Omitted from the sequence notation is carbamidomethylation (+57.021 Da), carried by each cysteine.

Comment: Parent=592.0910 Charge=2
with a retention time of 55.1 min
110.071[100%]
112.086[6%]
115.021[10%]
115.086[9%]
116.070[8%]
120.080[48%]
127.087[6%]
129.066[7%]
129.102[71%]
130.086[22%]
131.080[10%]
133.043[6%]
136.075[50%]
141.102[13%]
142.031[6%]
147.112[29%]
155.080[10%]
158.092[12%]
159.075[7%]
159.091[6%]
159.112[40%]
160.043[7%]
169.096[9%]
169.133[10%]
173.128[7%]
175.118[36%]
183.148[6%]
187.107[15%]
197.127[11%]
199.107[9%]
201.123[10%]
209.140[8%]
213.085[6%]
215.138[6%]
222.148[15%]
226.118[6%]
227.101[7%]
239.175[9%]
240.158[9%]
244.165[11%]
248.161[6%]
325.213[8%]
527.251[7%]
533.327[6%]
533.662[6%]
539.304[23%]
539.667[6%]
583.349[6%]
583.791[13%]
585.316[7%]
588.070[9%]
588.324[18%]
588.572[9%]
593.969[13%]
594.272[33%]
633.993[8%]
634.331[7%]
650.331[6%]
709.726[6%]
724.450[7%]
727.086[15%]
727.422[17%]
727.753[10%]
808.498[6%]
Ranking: not identified
Observed mass: 1182.167 Da

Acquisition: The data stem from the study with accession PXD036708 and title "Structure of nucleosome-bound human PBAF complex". Derived from Homo sapiens. The sample: strain: Expi293F; material: purified recombinant PBAF complex bound to acetylated nucleosome; treatment: DSS cross-linking with ADP-BeF3. The enzyme used for digestion was trypsin. Data were collected with HCD fragmentation on Q Exactive.